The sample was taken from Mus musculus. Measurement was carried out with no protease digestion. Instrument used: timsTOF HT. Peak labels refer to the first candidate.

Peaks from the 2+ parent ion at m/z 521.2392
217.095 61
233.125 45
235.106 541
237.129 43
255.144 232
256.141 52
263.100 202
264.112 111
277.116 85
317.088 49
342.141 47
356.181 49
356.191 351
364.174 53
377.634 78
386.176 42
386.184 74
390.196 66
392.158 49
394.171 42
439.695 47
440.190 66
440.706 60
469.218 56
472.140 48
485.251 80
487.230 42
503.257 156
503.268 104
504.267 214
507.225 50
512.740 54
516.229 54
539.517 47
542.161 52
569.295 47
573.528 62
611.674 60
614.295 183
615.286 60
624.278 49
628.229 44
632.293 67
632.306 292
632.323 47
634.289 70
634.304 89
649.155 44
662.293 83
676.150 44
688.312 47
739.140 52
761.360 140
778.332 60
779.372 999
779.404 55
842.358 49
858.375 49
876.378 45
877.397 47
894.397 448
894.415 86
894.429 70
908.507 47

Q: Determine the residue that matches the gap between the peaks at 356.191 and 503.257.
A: A difference of 147.066 is observed; it matches phenylalanine (F), residue mass 147.068.

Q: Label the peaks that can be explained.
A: 255.144: y2 +HV, 356.191: y3 +T, 503.257: y4 +F, 632.306: y5 +E, 779.372: y6 +F, 390.196: y6²⁺, 894.397: y7 +D, 263.100: b2 +FD, 485.251: y4-H2O, 614.295: y5-H2O, 761.360: y6-H2O, 876.378: y7-H2O, 392.158: b3-H2O, 235.106: a2, 277.116: int FE, 386.184: int FTH

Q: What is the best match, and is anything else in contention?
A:
1) FDFEFTHV (99%)

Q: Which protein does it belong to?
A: Vacuolar protein sorting-associated protein 26B (Vps26b, Q8C0E2), residues 105 to 112.